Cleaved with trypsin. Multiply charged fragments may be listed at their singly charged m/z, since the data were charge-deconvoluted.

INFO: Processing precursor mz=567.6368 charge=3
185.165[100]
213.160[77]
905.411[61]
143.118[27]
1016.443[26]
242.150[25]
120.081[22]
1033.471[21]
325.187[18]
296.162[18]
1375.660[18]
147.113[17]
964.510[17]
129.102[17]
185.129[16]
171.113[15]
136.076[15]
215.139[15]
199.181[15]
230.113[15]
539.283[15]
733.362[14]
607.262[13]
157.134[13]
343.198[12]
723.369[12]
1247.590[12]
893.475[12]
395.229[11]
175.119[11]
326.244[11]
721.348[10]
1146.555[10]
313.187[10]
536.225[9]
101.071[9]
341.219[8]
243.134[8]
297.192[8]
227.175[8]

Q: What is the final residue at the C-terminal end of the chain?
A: K = lysine.

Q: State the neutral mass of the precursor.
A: Neutral mass: 1699.889 Da; formula: (m/z − 1.00728) × 3.

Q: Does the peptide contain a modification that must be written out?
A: No modification to report.

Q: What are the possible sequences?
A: VLIAGTLQGDGHSASFK
P(correct): 0.99

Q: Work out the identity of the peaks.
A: 185.165 a2+, 213.160 b2+, 905.411 y9+, 1016.443 y10-NH3+, 242.150 LQ internal, 120.081 F immonium, 1033.471 y10+, 325.187 TLQ-H2O internal, 1375.660 y14+, 147.113 y1+, 129.102 y1-H2O+, 185.129 IA internal, 215.139 TL internal, 199.181 LI-CO internal, 230.113 AGT internal, 539.283 y5+, 733.362 y7+, 157.134 IA-CO internal, 343.198 TLQ internal, 1247.590 y12+, 326.244 b3+, 1146.555 y11+, 101.071 Q immonium, 227.175 LI internal

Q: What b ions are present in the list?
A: b2 and b3.

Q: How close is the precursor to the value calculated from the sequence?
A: The theoretical value, m/z 567.6371, yields a relative error of -0.4 ppm.

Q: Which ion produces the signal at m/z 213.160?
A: At m/z 213.160 the ion is b2+, which denotes the first 2 residues (VL), charge 1+.

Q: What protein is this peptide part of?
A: 6-phosphofructo-2-kinase/fructose-2, 6-bisphosphatase-like (LOC104231387, A0A1U7X715, Nicotiana sylvestris), residues 106 to 122.